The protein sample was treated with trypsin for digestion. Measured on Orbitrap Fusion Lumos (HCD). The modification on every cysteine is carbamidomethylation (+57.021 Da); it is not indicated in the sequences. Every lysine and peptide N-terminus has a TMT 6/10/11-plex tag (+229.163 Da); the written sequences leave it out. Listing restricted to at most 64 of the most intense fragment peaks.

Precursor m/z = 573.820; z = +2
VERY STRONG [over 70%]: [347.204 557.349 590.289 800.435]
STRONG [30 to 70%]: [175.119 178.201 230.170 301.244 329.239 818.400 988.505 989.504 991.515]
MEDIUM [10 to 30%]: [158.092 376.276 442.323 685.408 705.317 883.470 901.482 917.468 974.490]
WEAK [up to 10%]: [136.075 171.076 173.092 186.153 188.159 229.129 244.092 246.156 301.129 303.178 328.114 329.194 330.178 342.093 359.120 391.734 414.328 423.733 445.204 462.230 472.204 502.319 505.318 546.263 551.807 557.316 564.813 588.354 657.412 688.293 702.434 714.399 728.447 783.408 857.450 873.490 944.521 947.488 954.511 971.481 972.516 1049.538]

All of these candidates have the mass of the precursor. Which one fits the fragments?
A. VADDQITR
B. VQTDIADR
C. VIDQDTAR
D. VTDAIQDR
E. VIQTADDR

Option C, VIDQDTAR. The b and y ion matches total 4 for A, 4 for B, 14 for C, 4 for D and 6 for E.

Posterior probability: 0.99
Fragment assignments:
175.119	y1
246.156	y2
347.204	y3
462.230	y4
590.289	y5
705.317	y6
818.400	y7
329.239	b1
442.323	b2
557.349	b3
685.408	b4
800.435	b5
901.482	b6
972.516	b7
158.092	y1-NH3
229.129	y2-NH3
329.194	y3-H2O
330.178	y3-NH3
445.204	y4-NH3
688.293	y6-NH3
783.408	b5-NH3
883.470	b6-H2O
954.511	b7-H2O
301.244	a1
414.328	a2
657.412	a4
873.490	a6
944.521	a7
564.813	parent-H2O(2+)
173.092	internal TA
244.092	internal DQ
359.120	internal DQD
472.204	internal IDQD
230.170	whole tag